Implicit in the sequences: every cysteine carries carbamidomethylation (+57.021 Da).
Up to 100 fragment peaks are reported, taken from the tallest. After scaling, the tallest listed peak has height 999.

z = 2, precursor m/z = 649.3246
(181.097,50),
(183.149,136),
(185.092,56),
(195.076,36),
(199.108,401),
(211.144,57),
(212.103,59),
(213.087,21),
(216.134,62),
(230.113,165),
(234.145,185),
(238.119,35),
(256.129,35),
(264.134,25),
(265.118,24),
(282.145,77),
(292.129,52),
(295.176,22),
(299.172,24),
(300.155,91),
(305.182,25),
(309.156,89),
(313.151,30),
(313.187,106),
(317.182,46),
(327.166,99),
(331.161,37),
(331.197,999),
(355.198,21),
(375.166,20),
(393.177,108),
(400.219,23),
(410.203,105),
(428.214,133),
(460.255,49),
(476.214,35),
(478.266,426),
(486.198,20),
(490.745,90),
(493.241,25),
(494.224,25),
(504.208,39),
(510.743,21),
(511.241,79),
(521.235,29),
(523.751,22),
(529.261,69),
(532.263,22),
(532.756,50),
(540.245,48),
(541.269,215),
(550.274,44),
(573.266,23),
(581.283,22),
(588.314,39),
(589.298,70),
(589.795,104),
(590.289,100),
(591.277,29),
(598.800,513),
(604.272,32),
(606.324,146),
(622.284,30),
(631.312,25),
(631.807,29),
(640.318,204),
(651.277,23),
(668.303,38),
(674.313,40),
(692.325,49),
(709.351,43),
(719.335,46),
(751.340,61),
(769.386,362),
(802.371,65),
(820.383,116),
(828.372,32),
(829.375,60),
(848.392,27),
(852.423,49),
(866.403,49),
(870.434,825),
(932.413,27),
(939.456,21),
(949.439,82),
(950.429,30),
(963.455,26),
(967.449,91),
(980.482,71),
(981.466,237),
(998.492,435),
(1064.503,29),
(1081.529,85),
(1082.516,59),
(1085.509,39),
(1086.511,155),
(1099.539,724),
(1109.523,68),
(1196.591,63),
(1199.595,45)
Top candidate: TPTQTYQFPSK
Match probability: 0.99
Formula: C59H88N14O19; Cleavages seen: 9 of 10; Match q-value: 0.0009; Source protein: NADH-ubiquinone oxidoreductase-like protein (CTHT_0011100, G0S0S8); Precursor neutral mass: 1296.635 Da; Cleavage: one end was not made by the enzyme; Stretches of unproven order: S10-K11
Identified fragments: 181.097 -> b2-H2O+, 185.092 -> int PS, 199.108 -> b2+, 212.103 -> int TQ-H2O, 216.134 -> y2-H2O+, 230.113 -> int TQ, 234.145 -> y2+, 264.134 -> int YQ-CO, 265.118 -> int TY, 282.145 -> b3-H2O+, 292.129 -> int YQ, 300.155 -> b3+, 309.156 -> int PTQ-H2O, 313.151 -> int TQT-H2O, 313.187 -> y3-H2O+, 327.166 -> int PTQ, 331.161 -> int TQT, 331.197 -> y3+, 375.166 -> int QTY-H2O, 393.177 -> int QTY, 400.219 -> a4+, 410.203 -> b4-H2O+, 428.214 -> b4+, 460.255 -> y4-H2O+, 478.266 -> y4+, 490.745 -> y8-H2O++, 494.224 -> int TQTY, 521.235 -> int QTYQ, 529.261 -> b5+, 540.245 -> int TYQF, 541.269 -> y9-H2O++, 550.274 -> y9++, 588.314 -> y5-H2O+, 589.298 -> y5-NH3+, 589.795 -> y10-H2O++, 590.289 -> y10-NH3++, 591.277 -> int PTQTY, 598.800 -> y10++, 606.324 -> y5+, 640.318 -> precursor-H2O++, 674.313 -> b6-H2O+, 692.325 -> b6+, 719.335 -> int PTQTYQ, 769.386 -> y6+, 802.371 -> b7-H2O+, 820.383 -> b7+, 852.423 -> y7-H2O+, 870.434 -> y7+, 939.456 -> a8+, 949.439 -> b8-H2O+, 950.429 -> b8-NH3+, 967.449 -> b8+, 980.482 -> y8-H2O+, 981.466 -> y8-NH3+, 998.492 -> y8+, 1064.503 -> b9+, 1081.529 -> y9-H2O+, 1082.516 -> y9-NH3+, 1099.539 -> y9+, 1196.591 -> y10+

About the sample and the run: Biological source: Thermochaetoides thermophila. Proteolysis was carried out with trypsin. Fragmentation: HCD; instrument: Orbitrap Fusion Lumos.